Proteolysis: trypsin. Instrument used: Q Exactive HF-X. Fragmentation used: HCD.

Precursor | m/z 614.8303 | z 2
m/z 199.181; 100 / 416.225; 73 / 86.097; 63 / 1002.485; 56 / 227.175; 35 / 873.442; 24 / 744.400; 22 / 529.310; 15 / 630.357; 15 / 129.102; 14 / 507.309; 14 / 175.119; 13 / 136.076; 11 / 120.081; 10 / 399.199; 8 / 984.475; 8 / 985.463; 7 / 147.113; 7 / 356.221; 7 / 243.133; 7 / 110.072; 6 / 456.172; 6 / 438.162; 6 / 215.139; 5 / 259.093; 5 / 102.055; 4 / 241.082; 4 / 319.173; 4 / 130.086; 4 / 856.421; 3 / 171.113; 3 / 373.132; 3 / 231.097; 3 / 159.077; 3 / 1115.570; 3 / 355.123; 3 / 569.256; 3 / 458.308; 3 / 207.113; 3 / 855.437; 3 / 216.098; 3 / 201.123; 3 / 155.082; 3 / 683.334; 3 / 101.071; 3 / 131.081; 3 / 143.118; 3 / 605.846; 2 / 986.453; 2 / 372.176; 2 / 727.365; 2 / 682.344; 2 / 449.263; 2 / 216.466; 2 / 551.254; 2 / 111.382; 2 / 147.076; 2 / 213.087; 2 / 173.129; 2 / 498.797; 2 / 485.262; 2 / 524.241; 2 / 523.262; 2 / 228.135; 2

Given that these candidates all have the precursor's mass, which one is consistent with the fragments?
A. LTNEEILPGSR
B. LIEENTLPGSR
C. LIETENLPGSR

B (LIEENTLPGSR).

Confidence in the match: 0.99
Annotation: y1 +R at 175.119, y3 +GS at 319.173, y4 +P at 416.225, y5 +L at 529.310, y6 +T at 630.357, y7 +N at 744.400, y8 +E at 873.442, y9 +E at 1002.485, y10 +I at 1115.570, b2 +LI at 227.175, b3 +E at 356.221, b4 +E at 485.262, y4-NH3 at 399.199, y8-H2O at 855.437, y8-NH3 at 856.421, y9-H2O at 984.475, y9-NH3 at 985.463, b6-H2O at 682.344, a2 at 199.181, PG internal at 155.082, TL internal at 215.139, NT internal at 216.098, EE-CO internal at 231.097, EE-H2O internal at 241.082, IE internal at 243.133, EE internal at 259.093, IEE internal at 372.176, immonium L/I at 86.097, immonium E at 102.055